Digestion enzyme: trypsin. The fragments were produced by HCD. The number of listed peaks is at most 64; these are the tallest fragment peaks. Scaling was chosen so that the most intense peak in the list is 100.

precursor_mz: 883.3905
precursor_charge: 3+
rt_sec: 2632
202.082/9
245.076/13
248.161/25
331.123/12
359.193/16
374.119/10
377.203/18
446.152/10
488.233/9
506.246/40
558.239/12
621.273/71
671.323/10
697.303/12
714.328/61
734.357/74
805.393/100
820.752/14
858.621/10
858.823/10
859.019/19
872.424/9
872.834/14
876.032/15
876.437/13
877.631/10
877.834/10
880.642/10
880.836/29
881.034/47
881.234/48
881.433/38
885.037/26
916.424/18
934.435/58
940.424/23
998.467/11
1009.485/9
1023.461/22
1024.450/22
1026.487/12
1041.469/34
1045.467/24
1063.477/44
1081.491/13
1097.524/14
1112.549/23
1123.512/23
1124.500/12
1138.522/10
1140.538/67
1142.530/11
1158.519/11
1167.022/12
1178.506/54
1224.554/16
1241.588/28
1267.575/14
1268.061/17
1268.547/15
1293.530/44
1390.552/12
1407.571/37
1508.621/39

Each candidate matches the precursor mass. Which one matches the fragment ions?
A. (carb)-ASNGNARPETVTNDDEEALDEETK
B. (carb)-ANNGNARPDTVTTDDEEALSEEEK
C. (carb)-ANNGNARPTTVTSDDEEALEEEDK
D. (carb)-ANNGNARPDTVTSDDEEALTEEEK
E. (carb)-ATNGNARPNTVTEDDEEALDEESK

A

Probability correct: 0.99
Assigned peaks: b2 at 202.082; int DE at 245.076; y2 at 248.161; int TND at 331.123; y3-H2O at 359.193; int DEE at 374.119; y3 at 377.203; int TNDD at 446.152; y4-H2O at 488.233; y4 at 506.246; y5 at 621.273; b7-NH3 at 697.303; b7 at 714.328; y6 at 734.357; y7 at 805.393; y8-H2O at 916.424; y8 at 934.435; b9 at 940.424; b10-H2O at 1023.461; b10-NH3 at 1024.450; b10 at 1041.469; y9-H2O at 1045.467; y9 at 1063.477; y19^2+ at 1081.491; a11 at 1112.549; b11-NH3 at 1123.512; y20^2+ at 1138.522; b11 at 1140.538; y21-NH3^2+ at 1158.519; y21^2+ at 1167.022; y10 at 1178.506; b12-NH3 at 1224.554; b12 at 1241.588; y11 at 1293.530; y12-NH3 at 1390.552; y12 at 1407.571; y13 at 1508.621